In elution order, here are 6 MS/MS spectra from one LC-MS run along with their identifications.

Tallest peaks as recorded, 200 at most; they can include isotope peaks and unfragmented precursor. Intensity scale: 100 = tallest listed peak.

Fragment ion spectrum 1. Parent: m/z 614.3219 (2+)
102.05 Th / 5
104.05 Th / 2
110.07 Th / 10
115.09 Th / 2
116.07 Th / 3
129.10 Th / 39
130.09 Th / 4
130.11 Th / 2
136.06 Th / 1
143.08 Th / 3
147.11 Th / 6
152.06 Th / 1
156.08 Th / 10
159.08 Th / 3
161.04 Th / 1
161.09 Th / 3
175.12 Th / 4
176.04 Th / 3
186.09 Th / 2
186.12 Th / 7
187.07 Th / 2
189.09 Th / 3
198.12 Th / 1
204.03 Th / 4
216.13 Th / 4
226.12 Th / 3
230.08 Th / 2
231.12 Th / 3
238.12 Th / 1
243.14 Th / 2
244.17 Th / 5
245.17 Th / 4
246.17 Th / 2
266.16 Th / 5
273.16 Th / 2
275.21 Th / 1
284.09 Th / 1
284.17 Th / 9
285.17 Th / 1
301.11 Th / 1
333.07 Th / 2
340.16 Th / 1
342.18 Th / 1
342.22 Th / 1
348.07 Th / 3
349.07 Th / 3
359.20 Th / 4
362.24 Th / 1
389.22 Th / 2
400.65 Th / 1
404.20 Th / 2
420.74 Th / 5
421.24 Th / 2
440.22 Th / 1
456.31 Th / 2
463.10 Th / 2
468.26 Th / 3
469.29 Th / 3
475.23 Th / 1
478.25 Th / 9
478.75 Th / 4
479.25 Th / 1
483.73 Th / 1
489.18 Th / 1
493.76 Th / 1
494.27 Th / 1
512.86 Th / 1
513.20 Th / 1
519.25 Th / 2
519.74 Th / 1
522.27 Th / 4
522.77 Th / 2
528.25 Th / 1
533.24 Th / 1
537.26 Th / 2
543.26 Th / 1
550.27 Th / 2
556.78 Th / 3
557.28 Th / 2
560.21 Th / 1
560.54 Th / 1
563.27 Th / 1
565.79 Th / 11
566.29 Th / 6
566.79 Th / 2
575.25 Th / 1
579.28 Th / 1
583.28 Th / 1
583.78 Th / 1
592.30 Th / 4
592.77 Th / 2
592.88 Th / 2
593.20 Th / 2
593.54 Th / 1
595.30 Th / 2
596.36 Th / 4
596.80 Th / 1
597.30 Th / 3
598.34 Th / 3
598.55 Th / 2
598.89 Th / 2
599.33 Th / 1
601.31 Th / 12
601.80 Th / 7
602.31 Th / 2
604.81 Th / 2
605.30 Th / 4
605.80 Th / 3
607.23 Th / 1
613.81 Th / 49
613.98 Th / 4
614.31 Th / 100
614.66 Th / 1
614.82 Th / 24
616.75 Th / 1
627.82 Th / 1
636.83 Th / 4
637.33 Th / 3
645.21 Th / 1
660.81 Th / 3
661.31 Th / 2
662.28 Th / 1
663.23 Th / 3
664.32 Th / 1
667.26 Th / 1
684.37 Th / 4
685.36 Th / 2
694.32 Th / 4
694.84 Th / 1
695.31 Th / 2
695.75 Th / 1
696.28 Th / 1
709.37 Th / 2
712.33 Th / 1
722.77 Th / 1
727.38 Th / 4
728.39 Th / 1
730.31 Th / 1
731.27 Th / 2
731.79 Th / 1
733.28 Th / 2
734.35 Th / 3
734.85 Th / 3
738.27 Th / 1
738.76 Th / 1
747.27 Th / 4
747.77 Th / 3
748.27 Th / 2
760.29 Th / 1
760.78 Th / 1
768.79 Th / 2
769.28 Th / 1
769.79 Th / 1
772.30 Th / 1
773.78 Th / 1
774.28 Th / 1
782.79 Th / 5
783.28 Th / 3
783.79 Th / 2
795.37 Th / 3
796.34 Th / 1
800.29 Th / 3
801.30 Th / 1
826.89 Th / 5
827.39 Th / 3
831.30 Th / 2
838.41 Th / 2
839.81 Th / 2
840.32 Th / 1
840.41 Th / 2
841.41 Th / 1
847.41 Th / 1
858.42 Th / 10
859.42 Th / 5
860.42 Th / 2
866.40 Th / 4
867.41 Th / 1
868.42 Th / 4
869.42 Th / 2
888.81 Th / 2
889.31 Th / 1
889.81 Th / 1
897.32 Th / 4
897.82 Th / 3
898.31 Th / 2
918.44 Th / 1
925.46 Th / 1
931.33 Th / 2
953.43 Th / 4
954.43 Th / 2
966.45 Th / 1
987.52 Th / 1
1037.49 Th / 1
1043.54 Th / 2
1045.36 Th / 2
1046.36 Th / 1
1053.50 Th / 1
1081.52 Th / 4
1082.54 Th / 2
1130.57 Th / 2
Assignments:
y1 +K	147.11
y2 +K	275.21
y3 +S	362.24
b5	664.32
b6 +M	795.37
b7 +A	866.40
b8 +S	953.43
b9 +K	1081.52
y1-18	129.10
y1-17	130.09
imm M	104.05
y1-18+i	130.11
b8+i	954.43
b9+i	1082.54
ID: MRNYVMASKK (fairly confident, 90%)
Matched intensity: 11%
Protein: Lipoprotein (Amuc_0700, B2UQ02)
Order not shown by the fragments: M1-V5

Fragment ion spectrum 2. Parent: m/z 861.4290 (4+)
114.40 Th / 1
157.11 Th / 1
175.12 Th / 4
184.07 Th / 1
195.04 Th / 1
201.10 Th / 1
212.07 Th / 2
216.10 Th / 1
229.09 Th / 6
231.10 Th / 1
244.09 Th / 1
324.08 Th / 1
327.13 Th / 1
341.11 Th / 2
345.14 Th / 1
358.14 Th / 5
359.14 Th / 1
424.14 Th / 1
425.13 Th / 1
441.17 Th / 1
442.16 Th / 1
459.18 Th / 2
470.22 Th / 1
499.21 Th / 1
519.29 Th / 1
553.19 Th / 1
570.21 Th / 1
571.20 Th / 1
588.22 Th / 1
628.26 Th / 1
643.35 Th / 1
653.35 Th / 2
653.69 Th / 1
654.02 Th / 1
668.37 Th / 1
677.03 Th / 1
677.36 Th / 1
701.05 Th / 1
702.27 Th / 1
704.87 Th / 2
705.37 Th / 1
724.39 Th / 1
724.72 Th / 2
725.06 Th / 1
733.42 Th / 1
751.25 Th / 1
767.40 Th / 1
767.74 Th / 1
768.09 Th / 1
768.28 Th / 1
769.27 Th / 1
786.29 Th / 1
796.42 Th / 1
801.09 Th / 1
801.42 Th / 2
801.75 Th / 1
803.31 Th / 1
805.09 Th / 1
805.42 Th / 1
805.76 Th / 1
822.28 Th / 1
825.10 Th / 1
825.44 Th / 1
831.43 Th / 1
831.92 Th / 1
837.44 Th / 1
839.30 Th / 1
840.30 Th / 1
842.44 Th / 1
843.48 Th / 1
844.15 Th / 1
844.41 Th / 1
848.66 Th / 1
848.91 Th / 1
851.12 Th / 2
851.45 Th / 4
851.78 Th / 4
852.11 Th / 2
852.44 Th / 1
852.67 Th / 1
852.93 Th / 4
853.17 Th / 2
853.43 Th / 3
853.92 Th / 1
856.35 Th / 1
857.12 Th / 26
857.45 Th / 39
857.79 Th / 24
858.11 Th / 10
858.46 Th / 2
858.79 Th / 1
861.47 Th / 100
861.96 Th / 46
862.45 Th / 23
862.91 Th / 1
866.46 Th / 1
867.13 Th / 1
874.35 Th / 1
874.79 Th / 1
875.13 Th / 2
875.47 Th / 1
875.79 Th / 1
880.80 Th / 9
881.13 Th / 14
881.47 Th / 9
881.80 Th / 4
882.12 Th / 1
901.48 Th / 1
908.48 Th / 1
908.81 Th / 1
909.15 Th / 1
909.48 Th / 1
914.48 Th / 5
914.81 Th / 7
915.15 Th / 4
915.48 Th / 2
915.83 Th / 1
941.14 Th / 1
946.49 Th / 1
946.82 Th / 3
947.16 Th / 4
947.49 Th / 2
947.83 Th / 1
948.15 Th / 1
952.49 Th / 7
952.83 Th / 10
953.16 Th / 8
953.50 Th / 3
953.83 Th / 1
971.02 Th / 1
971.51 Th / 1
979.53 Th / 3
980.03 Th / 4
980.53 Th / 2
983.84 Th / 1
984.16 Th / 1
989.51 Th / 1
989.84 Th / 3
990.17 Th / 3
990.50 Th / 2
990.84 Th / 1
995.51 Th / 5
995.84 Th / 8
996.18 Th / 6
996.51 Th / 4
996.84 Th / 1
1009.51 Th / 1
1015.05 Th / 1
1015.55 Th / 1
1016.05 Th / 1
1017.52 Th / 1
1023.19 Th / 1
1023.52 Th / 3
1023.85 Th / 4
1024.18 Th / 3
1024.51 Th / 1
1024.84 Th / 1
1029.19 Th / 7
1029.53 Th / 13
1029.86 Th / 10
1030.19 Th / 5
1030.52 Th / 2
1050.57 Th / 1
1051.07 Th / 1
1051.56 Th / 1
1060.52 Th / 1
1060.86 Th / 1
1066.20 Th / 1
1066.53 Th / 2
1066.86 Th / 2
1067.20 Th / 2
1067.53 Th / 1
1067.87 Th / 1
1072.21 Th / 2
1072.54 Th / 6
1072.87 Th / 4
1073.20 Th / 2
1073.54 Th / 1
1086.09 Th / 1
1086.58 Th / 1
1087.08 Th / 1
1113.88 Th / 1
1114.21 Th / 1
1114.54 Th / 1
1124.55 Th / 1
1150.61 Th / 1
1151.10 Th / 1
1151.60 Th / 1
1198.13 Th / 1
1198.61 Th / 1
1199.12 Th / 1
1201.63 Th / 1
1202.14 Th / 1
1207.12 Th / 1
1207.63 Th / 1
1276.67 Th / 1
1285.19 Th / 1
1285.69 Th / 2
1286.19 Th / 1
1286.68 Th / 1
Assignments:
y1 +R	175.12
y19^2	979.53
y19^3	653.35
y20^2 +A	1015.05
y20^3	677.03
y21^2 +A	1050.57
y22^2 +A	1086.09
y22^3	724.39
y23^2 +E	1150.61
y23^3	767.40
y24^3 +T	801.09
y26^2 +PA	1285.19
y26^3	857.12
y27^3 +A	880.80
y28^3 +T	914.48
y29^3 +N	952.49
y30^3 +E	995.51
y31^3 +T	1029.19
y32^3 +E	1072.21
b2 +NN	229.09
b3 +E	358.14
b4 +T	459.18
b5 +E	588.22
b6 +N	702.27
b7 +T	803.31
b8 +A	874.35
y1-18	157.11
y19-17^2	971.02
y26-17^2	1276.67
b2-17	212.07
b3-17	341.11
b4-18	441.17
b4-17	442.16
b5-18	570.21
b5-17	571.20
b7-17	786.29
b8-18	856.35
a2	201.10
internal NT	216.10
internal ET	231.10
internal NE	244.09
internal NET-18	327.13
internal NET	345.14
internal PATEA	470.22
b3+i	359.14
y19^3+i	653.69
y19^3+2i	654.02
y20^3+i	677.36
y22^3+i	724.72
y22^3+2i	725.06
y23^3+i	767.74
y24^3+i	801.42
y24^3+2i	801.75
y26^3+i	857.45
y26^3+2i	857.79
y26^3+3i	858.11
y27^3+i	881.13
y27^3+2i	881.47
y27^3+3i	881.80
y28^3+i	914.81
y28^3+2i	915.15
y28^3+3i	915.48
y29^3+i	952.83
y29^3+2i	953.16
y29^3+3i	953.50
y19^2+i	980.03
y19^2+2i	980.53
y30^3+i	995.84
y30^3+2i	996.18
y30^3+3i	996.51
y20^2+i	1015.55
y20^2+2i	1016.05
y31^3+i	1029.53
y31^3+2i	1029.86
y31^3+3i	1030.19
y21^2+i	1051.07
y21^2+2i	1051.56
y32^3+i	1072.54
y32^3+2i	1072.87
y32^3+3i	1073.20
y22^2+i	1086.58
y22^2+2i	1087.08
y26^2+i	1285.69
y26^2+2i	1286.19
ID: NNETENTAPATEAAAPAQAQQPATGGRGPRGPRR (fairly confident, 90%)
Matched intensity: 52%
Protein: Small ribosomal subunit protein uS5 (rpsE, A0A2N8I790)
Order not shown by the fragments: P9-A10, P16-R33

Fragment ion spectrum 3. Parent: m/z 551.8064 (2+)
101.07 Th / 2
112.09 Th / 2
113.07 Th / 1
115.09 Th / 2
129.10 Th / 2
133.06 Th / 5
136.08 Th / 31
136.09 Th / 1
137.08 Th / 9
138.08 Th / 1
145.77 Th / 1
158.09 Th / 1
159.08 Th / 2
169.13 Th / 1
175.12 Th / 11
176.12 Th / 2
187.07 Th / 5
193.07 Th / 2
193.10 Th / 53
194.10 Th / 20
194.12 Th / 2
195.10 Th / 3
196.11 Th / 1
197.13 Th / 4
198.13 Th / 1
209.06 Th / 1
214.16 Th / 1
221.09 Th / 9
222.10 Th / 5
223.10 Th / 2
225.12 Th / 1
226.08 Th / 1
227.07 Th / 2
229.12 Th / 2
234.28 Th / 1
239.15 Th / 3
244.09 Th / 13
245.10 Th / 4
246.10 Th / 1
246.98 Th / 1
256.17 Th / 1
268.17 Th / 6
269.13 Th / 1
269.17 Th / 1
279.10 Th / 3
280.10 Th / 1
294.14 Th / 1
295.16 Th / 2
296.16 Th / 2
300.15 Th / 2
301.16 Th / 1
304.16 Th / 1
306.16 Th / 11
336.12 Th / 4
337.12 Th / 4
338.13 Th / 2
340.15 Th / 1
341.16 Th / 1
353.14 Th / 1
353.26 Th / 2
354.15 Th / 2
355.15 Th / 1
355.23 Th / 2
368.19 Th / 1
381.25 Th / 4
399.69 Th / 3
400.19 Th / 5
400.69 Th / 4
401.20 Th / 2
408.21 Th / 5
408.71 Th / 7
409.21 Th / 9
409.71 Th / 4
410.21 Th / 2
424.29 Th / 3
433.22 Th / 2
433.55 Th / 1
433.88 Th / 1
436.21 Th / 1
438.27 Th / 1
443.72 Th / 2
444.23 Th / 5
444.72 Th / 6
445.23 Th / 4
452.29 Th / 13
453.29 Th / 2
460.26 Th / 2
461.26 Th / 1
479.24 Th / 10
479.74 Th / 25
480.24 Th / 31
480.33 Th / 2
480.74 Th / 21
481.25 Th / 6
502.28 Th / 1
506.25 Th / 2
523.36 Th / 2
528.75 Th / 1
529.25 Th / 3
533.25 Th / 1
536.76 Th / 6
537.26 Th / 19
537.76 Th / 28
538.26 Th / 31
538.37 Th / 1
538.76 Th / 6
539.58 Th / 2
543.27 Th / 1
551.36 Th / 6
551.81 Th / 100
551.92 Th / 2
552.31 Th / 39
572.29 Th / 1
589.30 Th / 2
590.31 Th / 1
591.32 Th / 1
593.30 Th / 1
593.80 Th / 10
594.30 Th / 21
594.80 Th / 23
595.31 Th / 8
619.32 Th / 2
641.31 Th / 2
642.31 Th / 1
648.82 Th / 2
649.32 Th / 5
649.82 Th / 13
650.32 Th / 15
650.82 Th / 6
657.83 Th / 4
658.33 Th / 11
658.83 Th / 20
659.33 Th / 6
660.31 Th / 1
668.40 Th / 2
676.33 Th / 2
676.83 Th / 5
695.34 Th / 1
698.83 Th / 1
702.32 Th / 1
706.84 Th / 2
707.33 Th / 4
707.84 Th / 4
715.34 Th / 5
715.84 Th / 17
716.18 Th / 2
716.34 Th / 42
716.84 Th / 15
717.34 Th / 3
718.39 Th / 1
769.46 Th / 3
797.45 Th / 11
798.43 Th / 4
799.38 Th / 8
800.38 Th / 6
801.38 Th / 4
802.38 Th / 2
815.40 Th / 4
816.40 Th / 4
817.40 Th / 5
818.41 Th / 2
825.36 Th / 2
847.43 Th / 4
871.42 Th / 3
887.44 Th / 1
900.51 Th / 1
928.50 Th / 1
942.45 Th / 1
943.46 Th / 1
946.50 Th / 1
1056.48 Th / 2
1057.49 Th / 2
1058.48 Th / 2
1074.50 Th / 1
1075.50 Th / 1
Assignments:
y1 +R	175.12
y2 +M	306.16
y5 +IAE	619.32
y6 +V	718.39
y7 +E	847.43
b6	668.40
b7 +E	797.45
b8 +M	928.50
y1-17	158.09
b2-17	239.15
b3-17	368.19
a7	769.46
precursor^2	551.81
imm R-17	112.09
y1+i	176.12
precursor^2+i	552.31
ID: VREVIAEMR (fairly confident, 90%)
Matched intensity: 19%
Protein: Uncharacterized protein (Amuc_0715, B2UQ17)
Order not shown by the fragments: V1-R2, I5-A6

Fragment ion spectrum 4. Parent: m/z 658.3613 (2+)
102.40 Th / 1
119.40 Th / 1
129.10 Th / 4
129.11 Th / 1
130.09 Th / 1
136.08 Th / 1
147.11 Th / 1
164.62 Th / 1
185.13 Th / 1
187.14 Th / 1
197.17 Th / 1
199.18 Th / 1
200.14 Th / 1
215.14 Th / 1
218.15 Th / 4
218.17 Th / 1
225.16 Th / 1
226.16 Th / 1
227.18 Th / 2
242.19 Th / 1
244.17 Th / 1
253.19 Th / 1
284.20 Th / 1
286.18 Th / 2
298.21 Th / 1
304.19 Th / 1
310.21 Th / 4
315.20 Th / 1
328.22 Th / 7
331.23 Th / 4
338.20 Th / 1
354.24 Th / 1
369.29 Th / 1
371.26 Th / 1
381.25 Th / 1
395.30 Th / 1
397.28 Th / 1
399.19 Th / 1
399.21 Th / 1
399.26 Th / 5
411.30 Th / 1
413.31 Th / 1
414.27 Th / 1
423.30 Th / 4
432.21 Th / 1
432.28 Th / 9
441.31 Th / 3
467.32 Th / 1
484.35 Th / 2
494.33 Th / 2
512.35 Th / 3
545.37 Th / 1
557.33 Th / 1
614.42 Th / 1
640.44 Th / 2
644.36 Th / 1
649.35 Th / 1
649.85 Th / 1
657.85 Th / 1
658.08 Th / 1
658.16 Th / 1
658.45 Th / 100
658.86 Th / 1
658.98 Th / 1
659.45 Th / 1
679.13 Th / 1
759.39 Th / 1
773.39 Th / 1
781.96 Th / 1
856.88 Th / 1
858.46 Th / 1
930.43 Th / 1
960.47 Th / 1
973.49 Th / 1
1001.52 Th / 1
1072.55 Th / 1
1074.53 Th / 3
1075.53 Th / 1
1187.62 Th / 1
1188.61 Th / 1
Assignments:
y1 +K	147.11
y2 +P	244.17
y3 +A	315.20
y6 +TLD	644.36
y7 +D	759.39
y8 +V	858.46
y9 +D	973.49
y10 +T	1074.53
y11 +I	1187.62
b2 +KI	242.19
b5 +TDV	557.33
b9	1001.52
b10 +A	1072.55
y1-18	129.10
y1-17	130.09
y2-18	226.16
b2-17	225.16
precursor-17^2	649.85
y10+i	1075.53
ID: KITDVDTLDAPK (fairly confident, 90%)
Matched intensity: 8%
Protein: Putative ATP/GTP-binding protein (Amuc_0066, B2ULC2)
Order not shown by the fragments: T7-D9

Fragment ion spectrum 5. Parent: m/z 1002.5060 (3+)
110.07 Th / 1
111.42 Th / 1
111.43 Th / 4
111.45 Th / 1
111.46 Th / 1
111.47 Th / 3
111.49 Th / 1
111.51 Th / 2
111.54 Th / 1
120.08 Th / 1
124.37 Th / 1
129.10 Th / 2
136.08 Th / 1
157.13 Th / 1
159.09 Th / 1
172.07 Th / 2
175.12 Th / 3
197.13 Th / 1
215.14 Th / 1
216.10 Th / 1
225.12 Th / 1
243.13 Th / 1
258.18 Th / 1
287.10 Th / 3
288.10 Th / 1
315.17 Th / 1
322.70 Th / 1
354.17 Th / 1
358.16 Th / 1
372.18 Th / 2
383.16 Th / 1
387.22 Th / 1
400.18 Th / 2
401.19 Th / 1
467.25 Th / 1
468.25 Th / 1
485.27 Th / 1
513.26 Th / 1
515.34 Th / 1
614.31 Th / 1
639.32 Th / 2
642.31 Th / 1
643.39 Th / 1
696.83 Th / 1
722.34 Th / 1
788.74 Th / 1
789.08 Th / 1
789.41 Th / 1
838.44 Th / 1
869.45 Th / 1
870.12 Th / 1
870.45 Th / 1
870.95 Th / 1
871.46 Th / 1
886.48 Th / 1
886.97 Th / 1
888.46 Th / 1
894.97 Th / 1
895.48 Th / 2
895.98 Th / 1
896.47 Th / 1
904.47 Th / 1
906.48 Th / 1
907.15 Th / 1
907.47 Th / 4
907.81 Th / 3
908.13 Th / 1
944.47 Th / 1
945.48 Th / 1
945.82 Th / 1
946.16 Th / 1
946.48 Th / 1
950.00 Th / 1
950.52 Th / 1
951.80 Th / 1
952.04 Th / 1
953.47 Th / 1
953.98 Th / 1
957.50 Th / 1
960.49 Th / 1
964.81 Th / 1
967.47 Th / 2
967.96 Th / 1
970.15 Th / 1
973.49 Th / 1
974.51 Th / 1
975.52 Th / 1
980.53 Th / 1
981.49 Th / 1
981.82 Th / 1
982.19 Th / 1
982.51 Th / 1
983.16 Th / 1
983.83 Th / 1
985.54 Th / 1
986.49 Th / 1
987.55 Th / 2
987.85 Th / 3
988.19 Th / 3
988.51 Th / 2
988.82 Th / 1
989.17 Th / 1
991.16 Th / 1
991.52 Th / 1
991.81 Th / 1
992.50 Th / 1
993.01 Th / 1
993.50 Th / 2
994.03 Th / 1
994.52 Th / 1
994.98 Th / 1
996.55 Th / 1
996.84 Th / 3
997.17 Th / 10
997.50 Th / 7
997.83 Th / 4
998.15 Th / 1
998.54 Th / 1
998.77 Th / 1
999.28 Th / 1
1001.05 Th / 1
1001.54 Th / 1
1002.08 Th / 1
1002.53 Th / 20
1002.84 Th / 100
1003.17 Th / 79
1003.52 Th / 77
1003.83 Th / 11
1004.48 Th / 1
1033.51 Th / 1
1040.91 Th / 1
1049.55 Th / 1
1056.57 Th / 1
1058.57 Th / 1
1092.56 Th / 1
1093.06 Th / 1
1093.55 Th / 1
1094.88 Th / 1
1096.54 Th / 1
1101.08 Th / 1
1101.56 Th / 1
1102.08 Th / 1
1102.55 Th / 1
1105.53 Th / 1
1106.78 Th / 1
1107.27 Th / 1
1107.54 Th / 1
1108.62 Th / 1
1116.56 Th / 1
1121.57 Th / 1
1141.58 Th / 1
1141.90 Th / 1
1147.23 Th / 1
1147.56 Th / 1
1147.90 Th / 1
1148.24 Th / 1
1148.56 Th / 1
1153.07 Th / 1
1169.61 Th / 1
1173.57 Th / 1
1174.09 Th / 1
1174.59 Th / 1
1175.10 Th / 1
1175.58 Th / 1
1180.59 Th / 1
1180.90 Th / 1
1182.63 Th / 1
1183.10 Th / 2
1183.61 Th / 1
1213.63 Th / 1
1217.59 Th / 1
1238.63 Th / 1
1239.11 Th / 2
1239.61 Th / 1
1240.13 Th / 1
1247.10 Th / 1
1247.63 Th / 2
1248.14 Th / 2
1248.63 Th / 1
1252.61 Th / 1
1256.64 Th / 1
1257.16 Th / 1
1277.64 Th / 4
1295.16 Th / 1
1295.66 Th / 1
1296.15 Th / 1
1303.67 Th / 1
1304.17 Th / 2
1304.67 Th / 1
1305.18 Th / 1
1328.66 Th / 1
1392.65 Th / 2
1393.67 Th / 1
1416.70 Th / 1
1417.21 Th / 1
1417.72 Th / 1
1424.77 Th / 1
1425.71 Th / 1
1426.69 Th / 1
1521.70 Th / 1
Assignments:
y1 +R	175.12
y4 +IAR	515.34
y4^2	258.18
y5^2 +E	322.70
y6^2 +E	387.22
y15^2	894.97
y19^2	1101.08
y21^2 +EY	1247.10
y22^2 +I	1303.67
y24^3 +DI	945.48
b2 +NG	172.07
b3 +D	287.10
b4 +I	400.18
b5 +I	513.26
b6 +E	642.31
y17-17^2	992.50
y19-17^2	1092.56
y20-17^2	1174.09
y21-17^2	1238.63
y22-17^2	1295.16
b4-17	383.16
internal EEI-18	354.17
internal EEI	372.18
imm Y	136.08
b3+i	288.10
b4+i	401.19
y15^2+i	895.48
y15^2+2i	895.98
y15^2+3i	896.47
y24^3+i	945.82
y24^3+2i	946.16
y17-17^2+i	993.01
y17-17^2+2i	993.50
y19-17^2+i	1093.06
y19-17^2+2i	1093.55
y20-17^2+i	1174.59
y20-17^2+2i	1175.10
y22-17^2+i	1295.66
y22-17^2+2i	1296.15
y22^2+i	1304.17
y22^2+2i	1304.67
y22^2+3i	1305.18
ID: NGDIIEYSIPDRTLNVCLSEEEIARR (fairly confident, 90%)
Matched intensity: 9%
Protein: Dihydroxy-acid dehydratase (ilvD, B2UR52)
Order not shown by the fragments: N1-G2, S8-D11, R12-E20, I23-R25

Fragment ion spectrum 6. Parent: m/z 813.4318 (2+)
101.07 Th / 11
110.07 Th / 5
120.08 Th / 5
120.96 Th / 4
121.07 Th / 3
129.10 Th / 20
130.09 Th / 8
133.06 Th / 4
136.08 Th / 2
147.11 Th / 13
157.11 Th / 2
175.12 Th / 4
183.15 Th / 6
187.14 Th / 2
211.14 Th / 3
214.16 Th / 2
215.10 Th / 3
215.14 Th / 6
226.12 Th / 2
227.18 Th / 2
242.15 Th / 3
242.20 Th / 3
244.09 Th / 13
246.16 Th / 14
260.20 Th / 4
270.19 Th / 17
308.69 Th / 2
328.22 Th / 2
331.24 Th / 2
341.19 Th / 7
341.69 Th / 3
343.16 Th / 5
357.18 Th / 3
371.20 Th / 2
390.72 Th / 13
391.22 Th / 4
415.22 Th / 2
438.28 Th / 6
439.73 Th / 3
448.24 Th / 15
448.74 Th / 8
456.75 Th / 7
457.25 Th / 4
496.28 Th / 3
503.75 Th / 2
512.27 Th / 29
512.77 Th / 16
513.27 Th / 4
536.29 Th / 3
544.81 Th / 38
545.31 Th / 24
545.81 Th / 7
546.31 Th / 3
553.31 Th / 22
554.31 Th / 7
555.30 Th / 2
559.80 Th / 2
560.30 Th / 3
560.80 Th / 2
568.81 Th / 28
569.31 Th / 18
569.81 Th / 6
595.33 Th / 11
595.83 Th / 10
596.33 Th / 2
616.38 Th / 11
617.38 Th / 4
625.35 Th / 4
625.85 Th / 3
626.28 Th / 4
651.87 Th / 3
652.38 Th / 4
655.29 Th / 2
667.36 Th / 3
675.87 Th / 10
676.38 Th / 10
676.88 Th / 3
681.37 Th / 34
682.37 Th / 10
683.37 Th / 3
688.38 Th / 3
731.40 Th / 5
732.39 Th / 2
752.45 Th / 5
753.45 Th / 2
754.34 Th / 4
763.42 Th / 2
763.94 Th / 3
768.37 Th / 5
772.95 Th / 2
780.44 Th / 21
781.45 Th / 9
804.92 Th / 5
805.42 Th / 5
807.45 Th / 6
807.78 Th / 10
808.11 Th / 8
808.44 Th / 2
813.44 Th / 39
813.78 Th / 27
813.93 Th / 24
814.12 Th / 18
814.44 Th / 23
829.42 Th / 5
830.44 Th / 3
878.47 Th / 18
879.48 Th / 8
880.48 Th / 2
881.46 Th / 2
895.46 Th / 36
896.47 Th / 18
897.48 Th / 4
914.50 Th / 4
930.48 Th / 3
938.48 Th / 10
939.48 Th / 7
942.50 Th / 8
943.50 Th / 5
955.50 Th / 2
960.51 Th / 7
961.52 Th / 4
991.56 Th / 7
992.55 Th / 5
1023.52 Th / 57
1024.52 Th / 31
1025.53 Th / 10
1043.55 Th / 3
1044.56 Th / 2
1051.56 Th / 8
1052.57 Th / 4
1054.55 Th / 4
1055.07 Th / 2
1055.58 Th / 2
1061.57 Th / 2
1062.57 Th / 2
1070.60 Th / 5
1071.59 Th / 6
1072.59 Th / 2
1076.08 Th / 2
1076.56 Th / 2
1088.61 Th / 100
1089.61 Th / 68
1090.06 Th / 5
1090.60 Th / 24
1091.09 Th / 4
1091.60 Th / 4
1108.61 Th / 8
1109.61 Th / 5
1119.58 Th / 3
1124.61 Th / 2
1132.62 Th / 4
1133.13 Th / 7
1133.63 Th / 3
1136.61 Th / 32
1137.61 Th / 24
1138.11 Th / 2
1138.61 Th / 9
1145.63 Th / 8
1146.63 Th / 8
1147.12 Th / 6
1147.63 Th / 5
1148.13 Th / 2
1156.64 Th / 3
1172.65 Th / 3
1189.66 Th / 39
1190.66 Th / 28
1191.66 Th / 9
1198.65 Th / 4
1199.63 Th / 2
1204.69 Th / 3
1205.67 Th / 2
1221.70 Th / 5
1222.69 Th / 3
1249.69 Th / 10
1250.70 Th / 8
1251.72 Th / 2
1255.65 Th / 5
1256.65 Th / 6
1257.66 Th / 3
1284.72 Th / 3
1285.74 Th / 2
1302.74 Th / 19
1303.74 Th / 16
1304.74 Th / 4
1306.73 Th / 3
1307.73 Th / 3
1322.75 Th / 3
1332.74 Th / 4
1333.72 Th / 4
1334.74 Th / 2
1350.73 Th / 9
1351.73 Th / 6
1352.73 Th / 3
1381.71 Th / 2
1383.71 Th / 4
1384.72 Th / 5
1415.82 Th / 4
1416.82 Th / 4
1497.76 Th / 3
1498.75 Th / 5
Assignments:
y1 +R	175.12
y2 +A	246.16
y5 +MYD	655.29
y6 +L	768.37
y7 +L	881.46
y8 +G	938.48
y9 +L	1051.56
y10 +F	1198.65
y11 +G	1255.65
y12 +Q	1383.71
y13 +N	1497.76
b3 +KNQ	371.20
b6 +GFL	688.38
y1-18	157.11
b2-17	226.12
precursor-17^2	804.92
imm Q	101.07
imm F	120.08
imm Y	136.08
precursor-17^2+i	805.42
y8+i	939.48
y9+i	1052.57
y11+i	1256.65
y12+i	1384.72
y13+i	1498.75
ID: KNQGFLGLLMYDAR (fairly confident, 90%)
Matched intensity: 7%
Protein: Mammalian cell entry related domain protein (Amuc_0161, B2ULW1)
Order not shown by the fragments: M10-D12
Further peaks fit a co-eluting peptide: RIPADQVDQLLTPIFDREAIK/3 at m/z 813.45, with y1 147.11, y2 260.20, b2 270.19, y3 331.24, b4 438.28, b5 553.31, y5 616.38, b6 681.37, b7 780.44, y7 878.47, b8 895.46, y8 991.56, b9 1023.52, y9 1088.61, b10 1136.61, y10 1189.66, b11 1249.69, y11 1302.74, b12 1350.73, y12 1415.82

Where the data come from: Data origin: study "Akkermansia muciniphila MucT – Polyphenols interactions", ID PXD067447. The origin of the sample is Akkermansia muciniphila ATCC BAA-835. Conditions of this sample: strain: MucT (ATCC BAA-835); material: cells; medium: basal medium; treatment: vehicle control; time: 21 h. enzyme=trypsin. Precursors were fragmented using HCD; instrument: Orbitrap Exploris 480.